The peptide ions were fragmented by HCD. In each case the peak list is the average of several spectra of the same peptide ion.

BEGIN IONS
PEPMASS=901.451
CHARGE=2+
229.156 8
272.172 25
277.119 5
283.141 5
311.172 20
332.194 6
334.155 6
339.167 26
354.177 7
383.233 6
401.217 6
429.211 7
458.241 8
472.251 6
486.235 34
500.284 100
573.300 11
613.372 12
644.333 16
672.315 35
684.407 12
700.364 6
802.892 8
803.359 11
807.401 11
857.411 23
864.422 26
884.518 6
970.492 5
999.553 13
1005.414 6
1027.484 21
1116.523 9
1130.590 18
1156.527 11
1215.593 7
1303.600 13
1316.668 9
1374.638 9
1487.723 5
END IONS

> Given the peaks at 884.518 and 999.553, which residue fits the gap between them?
Spacing 115.035 -> aspartate (D), residue mass 115.027.

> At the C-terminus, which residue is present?
Lysine, K.

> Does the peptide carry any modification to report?
Yes, this peptide carries cyclisation to pyroglutamate on E1.

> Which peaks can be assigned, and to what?
500.284 (y5), 672.315 (b6), 486.235 (b5), 339.167 (b4), 311.172 (a4), 1130.590 (y11), 999.553 (y10), 684.407 (y7), 613.372 (y6), 803.359 (b7), 1316.668 (y12), 458.241 (a5), 354.177 (int(PANA)), 334.155 (int(FW)), 332.194 (y3), 1005.414 (b9), 884.518 (y9), 283.141 (int(PAN))

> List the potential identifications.
  E[-18.0106]GGIFWMDSLAIPANAK [99%]

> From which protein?
Spermidine/putrescine-binding periplasmic protein (potD, P0AFK9), residues 250 to 266.

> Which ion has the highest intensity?
m/z 500.284, ion y5, the last 5 residues (PANAK), charge 1+.